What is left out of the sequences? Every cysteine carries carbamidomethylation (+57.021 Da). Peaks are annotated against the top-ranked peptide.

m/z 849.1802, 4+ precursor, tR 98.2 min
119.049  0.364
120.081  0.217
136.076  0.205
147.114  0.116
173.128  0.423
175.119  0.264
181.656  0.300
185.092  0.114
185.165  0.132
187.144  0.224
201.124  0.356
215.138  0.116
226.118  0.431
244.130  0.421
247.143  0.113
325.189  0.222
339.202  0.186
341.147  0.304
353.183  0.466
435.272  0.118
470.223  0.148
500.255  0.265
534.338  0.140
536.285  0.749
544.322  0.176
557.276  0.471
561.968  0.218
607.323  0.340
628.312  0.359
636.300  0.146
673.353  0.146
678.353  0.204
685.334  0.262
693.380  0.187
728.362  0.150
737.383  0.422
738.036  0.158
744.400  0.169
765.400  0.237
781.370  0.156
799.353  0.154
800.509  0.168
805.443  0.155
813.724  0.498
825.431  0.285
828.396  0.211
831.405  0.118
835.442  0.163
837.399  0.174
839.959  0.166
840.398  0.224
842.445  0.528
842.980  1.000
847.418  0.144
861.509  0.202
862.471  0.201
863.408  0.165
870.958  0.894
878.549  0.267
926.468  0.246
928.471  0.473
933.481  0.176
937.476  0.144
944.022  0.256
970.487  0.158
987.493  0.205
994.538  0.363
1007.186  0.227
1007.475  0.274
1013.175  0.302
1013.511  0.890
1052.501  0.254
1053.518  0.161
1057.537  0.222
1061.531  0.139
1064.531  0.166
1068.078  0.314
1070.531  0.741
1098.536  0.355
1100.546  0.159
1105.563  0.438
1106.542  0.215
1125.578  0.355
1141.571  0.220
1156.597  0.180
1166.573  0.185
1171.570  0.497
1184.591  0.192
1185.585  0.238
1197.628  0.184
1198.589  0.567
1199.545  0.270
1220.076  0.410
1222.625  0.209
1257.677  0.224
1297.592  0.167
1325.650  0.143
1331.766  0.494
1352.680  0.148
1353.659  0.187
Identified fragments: y1 +R (175.119), y3 +IF (435.272), y4 +V (534.338), y7 +DLV (861.509), y13(2+) (693.380), y15(2+) +GS (765.400), y17(2+) +PG (842.445), y17(3+) (561.968), y18(2+) +G (870.958), y19(2+) +D (928.471), y21(2+) +GL (1013.511), y23(2+) +PS (1105.563), y23(3+) (737.383), y30(3+) (970.487), y32(3+) +GA (1013.175), b3 +AAT (244.130), b8 (673.353), b13 (1184.591), b28(2+) (1198.589), y28-NH3(2+) (1352.680), b3-H2O (226.118), b4-H2O (339.202), b13-H2O (1166.573), a13 (1156.597), internal PSGLD (470.223), imm(F) (120.081), b13 13C (1185.585)
Best match: AATLGATSTHATTPSGLDGPGGSGASTAHDLVVIFR (0.90)
Mods: none; Monoisotopic mass: 3392.6961 Da; Error: -1.3 ppm; Backbone bonds with an ion: 16 of 35; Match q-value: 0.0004; Protein match: D-alanyl-D-alanine carboxypeptidase DacB2 (dacB2, I6Y204)

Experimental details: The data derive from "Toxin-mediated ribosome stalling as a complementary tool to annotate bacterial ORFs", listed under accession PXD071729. Source organism: Mycobacterium tuberculosis H37Rv. The proteins were cleaved with trypsin. Acquisition was done on Orbitrap Eclipse.